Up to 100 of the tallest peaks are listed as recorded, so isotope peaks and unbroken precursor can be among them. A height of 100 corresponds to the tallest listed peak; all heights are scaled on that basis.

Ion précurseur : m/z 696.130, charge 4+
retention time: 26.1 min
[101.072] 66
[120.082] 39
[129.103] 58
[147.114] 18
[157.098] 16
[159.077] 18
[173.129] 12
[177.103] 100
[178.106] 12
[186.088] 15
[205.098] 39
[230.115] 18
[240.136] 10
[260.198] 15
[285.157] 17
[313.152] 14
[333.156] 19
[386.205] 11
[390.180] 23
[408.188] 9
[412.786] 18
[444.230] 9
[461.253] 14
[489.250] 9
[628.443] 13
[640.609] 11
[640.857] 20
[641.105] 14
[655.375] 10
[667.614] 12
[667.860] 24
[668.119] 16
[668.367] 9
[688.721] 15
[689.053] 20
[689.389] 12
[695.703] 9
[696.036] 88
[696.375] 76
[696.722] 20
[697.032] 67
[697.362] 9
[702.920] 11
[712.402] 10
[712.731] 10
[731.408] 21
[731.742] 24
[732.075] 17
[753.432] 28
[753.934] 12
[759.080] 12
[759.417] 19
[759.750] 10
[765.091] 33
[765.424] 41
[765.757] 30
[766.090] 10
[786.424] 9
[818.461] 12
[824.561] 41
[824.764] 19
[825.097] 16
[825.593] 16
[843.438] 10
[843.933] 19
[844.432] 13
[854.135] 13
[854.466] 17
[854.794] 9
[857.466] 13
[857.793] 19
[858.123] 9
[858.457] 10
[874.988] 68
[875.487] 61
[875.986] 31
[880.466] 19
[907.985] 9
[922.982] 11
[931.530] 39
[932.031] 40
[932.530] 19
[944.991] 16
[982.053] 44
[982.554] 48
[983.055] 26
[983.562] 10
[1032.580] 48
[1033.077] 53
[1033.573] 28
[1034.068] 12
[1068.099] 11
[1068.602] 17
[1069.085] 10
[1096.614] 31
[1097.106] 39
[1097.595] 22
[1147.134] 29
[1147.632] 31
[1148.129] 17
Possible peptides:
#1 GFQGVTGATTINETHDAEKPVGLVVIK - 99%
Elemental formula: C123H201N33O40
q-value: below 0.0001
Neutral mass: 2780.491 Da
Annotation:
imm Q	101.072
imm F	120.082
y1-H2O	129.103
y1	147.114
GV internal	157.098
TG internal	159.077
a2	177.103
a2 iso1	178.106
QG internal	186.088
b2	205.098
TGA internal	230.115
y2	260.198
QGV internal	285.157
b3	333.156
QGVT internal	386.205
b4	390.180
y8++	412.786
a5	461.253
b5	489.250
y6	628.443
y19+++	688.721
y19+++ iso1	689.053
y19+++ iso2	689.389
y13++	702.920
y20+++	712.402
y20+++ iso1	712.731
y21+++	731.408
y21+++ iso1	731.742
y21+++ iso2	732.075
y14++	753.432
y14++ iso1	753.934
y22+++	765.091
y22+++ iso1	765.424
y22+++ iso2	765.757
y22+++ iso3	766.090
y8	824.561
y16++	874.988
y16++ iso1	875.487
y16++ iso2	875.986
y17++	931.530
y17++ iso1	932.031
y17++ iso2	932.530
y18++	982.053
y18++ iso1	982.554
y18++ iso2	983.055
y18++ iso3	983.562
y19++	1032.580
y19++ iso1	1033.077
y19++ iso2	1033.573
y19++ iso3	1034.068
y20++	1068.099
y20++ iso1	1068.602
y21++	1096.614
y21++ iso1	1097.106
y22++	1147.134
y22++ iso1	1147.632
y22++ iso2	1148.129

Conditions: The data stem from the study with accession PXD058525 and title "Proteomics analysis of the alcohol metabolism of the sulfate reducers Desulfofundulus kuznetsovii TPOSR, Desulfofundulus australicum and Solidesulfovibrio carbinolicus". Recorded for this sample: material: cells; genotype: wild type; treatment: electron donor: ethanol; dose: 20 mM; medium: sulfate basal medium with cobalt and vitamin B12; time: mid-exponential phase. Proteolysis: trypsin. Fragmentation by HCD; spectra measured on Orbitrap Exploris 480.